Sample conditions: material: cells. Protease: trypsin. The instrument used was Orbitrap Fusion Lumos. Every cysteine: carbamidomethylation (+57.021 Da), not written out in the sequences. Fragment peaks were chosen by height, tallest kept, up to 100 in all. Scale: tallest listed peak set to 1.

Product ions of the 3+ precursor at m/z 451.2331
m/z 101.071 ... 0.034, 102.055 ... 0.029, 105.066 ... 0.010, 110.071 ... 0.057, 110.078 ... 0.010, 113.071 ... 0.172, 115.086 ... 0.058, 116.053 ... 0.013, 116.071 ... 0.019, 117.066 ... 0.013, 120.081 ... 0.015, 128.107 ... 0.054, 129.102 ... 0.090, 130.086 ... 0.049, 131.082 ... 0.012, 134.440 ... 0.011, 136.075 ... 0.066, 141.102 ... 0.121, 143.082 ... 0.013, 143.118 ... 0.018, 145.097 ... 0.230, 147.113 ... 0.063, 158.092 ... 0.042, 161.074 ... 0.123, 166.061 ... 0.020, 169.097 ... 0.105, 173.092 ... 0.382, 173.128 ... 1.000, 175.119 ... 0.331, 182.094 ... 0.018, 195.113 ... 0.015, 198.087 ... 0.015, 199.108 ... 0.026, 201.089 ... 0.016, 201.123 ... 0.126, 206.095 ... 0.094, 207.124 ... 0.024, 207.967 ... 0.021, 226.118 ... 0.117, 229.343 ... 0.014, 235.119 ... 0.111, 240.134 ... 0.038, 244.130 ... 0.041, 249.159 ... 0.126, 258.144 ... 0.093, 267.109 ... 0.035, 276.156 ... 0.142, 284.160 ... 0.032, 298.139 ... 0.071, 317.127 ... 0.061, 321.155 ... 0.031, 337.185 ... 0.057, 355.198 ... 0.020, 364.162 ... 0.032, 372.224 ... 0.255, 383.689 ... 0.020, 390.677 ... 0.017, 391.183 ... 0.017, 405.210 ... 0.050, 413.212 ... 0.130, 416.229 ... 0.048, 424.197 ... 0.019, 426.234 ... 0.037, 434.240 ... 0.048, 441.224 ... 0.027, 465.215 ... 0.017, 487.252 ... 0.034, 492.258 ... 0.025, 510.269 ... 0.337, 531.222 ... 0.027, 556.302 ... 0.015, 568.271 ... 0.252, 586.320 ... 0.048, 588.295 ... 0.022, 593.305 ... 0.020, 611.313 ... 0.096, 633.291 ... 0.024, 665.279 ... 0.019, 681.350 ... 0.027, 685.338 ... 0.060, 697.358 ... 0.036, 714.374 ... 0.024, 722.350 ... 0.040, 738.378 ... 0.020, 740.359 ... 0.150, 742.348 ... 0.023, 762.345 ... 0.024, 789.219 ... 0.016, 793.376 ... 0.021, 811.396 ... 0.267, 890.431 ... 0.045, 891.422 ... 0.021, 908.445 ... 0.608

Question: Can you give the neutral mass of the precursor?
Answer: It is 1350.677 Da, since (m/z − 1.00728) × 3 gives that value.

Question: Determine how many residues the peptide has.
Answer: It contains 13 residues.

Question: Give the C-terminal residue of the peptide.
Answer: Lysine, symbol K.

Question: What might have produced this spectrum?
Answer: SITAAPAETPHEK
Probability: 0.99
Lower-ranked matches: none

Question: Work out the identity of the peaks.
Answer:
102.06 Imm-E
110.07 Imm-H
115.09 int(AA-CO)
129.10 y1-H2O
130.09 y1-NH3
141.10 int(AP-CO)
143.08 int(AA)
145.10 int(TA-CO)
147.11 y1
169.10 int(AP)
173.09 int(TA)
173.13 a2
199.11 int(TP)
201.12 b2
207.12 int(PH-CO)
226.12 int(TAA-H2O)
235.12 int(PH)
240.13 int(AAP)
244.13 int(TAA)
258.14 y2-H2O
267.11 int(HE)
276.16 y2
284.16 b3-H2O
298.14 int(PAE)
355.20 b4-H2O
364.16 int(PHE)
413.21 y3
426.23 b5-H2O
492.26 y4-H2O
510.27 y4
593.31 y5-H2O
611.31 y5
722.35 y6-H2O
740.36 y6
793.38 y7-H2O
811.40 y7
890.43 y8-H2O
891.42 y8-NH3
908.45 y8

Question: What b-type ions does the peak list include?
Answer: b2.